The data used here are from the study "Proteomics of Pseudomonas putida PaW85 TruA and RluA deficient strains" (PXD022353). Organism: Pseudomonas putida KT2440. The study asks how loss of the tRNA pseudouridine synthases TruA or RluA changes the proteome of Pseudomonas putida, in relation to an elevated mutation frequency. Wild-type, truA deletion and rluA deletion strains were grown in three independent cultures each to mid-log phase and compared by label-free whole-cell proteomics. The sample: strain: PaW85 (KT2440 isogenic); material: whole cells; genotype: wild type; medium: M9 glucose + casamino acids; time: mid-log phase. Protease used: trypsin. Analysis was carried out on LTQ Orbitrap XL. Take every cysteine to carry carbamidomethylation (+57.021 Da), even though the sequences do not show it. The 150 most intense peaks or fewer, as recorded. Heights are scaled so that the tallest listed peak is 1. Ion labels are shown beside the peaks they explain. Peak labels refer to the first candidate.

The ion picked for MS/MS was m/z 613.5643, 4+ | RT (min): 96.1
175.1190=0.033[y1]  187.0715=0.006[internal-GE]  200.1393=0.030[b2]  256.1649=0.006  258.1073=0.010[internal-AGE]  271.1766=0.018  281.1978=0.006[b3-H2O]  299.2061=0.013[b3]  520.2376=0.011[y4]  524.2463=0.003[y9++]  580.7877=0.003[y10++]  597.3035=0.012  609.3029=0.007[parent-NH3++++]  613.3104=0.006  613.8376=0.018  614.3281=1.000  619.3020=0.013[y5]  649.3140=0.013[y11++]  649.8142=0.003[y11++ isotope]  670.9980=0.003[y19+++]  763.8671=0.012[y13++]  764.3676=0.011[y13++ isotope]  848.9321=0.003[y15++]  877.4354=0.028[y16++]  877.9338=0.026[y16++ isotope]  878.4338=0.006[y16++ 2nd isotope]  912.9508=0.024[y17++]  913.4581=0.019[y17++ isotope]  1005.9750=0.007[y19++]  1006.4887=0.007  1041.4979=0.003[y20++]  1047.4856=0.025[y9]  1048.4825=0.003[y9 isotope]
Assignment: AKVAAGEAGGITQHIGAYHVETDR (confidence 99%)
Modifications: none
Formula: C105H167N33O35
Mass error: -0.9 ppm
Explained intensity: 23%
Cleavages seen: 14 of 23
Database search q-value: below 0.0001
Protein match: Translation initiation factor IF-2 (infB, Q88DV7)
Protein's organism: Pseudomonas putida
Neutral mass: 2450.228 Da
Order taken from the database: A1-K2, G6-E7, G10-I11, T12-Q13, G16-H19, E21-D23